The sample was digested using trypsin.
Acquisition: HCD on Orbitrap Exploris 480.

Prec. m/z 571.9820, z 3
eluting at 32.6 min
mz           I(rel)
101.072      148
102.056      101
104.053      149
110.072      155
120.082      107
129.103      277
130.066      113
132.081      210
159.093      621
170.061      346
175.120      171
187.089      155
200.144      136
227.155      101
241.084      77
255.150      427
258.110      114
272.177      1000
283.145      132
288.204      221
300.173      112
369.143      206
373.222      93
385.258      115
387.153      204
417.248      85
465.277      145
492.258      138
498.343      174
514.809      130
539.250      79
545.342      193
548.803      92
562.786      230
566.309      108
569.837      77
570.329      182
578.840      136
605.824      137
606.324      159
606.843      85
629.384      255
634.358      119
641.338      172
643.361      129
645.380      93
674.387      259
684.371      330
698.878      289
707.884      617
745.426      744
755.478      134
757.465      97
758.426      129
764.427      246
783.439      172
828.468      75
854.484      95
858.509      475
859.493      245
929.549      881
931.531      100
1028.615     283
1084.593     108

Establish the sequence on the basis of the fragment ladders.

The precursor's neutral mass is 1712.924 Da, given m/z 571.9820 and charge 3+.

y series read C-terminus first; origin at water plus a proton (19.018):
y1 175.120: +156.102 = R
y2 288.204: +113.084 = L/I
y3 417.248: +129.044 = E
y4 545.342: +128.094 = K
y5 674.387: +129.045 = E
y6 745.426: +71.039 = A
y7 858.509: +113.083 = L/I
y8 929.549: +71.040 = A
y9 1028.615: +99.066 = V
Beyond the last y ion, up to the whole peptide (MH+): 685.32 = a gap of unknown composition

Combined: [685.32 Da]VALAEKELR. These steps give only the mass of each gap. L = Leu or Ile.

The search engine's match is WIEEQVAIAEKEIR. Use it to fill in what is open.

The gap of 685.32 is WIEEQ, calculated 685.307.
The whole peptide comes to 1712.910 Da, against 1712.924 measured.

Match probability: 0.99
Assignments: y1 = 175.12; y2 = 288.20; y3 = 417.25; y4 = 545.34; y5 = 674.39; y6 = 745.43; y7 = 858.51; y8 = 929.55; y8^2+ = 465.28; y9 = 1028.62; y9^2+ = 514.81; y10^2+ = 578.84; y11^2+ = 643.36; y12^2+ = 707.88; y13^2+ = 764.43; b2 = 300.17; y10-H2O^2+ = 569.84; y10-NH3^2+ = 570.33; y11-H2O^2+ = 634.36; y12-H2O^2+ = 698.88; a2 = 272.18; precursor-NH3^3+ = 566.31; int EQ = 258.11; int EEQ-H2O = 369.14; int EEQ = 387.15; Q immonium = 101.07; E immonium = 102.06; W immonium = 159.09
Probably mixed in: RIGEDIVATEMILPR/3 at m/z 571.65, with y3 = 385.26; y4 = 498.34; y5 = 629.38; b6 = 684.37; y6 = 758.43; b7 = 783.44